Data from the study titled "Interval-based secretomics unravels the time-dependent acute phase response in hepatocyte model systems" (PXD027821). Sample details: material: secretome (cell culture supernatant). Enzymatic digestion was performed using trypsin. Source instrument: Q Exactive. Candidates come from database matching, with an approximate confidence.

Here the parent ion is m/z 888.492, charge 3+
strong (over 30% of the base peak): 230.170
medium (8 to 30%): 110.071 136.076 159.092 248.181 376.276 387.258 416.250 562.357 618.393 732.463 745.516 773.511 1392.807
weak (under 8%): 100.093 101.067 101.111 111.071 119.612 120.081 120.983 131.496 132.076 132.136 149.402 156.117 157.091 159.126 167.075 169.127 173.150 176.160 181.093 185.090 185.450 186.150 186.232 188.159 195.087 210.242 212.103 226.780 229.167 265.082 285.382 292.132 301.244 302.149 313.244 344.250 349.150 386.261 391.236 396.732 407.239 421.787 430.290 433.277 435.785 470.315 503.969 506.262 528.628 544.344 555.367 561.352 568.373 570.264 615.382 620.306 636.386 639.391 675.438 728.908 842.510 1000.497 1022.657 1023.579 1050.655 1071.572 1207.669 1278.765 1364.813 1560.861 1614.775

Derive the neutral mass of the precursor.
From (m/z − 1.00728) × 3 we get 2662.454 Da.

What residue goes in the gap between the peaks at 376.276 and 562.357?
Between the peaks lies a gap of 186.081, matching tryptophan (W), for which the residue mass is 186.079.

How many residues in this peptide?
Peptide length = 16 residues.

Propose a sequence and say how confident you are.
[TMT6plex]-WK[TMT6plex]PPM[Oxidation]IDNPSYQGIWK[TMT6plex] (0.95)

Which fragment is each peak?
immonium Y (136.076); immonium W (159.092); intact tag (230.170); YQG internal (349.150); y1 (376.276); b2²⁺ (387.258); b1 (416.250); b3²⁺ (435.785); y2-H2O (544.344); y2 (562.357); PPM[Oxidation]ID internal (570.264); y3 (675.438); b8²⁺ (728.908); y4 (732.463); a2 (745.516); b2 (773.511); y6 (1023.579); b5-CH4SO (1050.655); y8 (1207.669); b7-CH4SO (1278.765); b8-CH4SO (1392.807)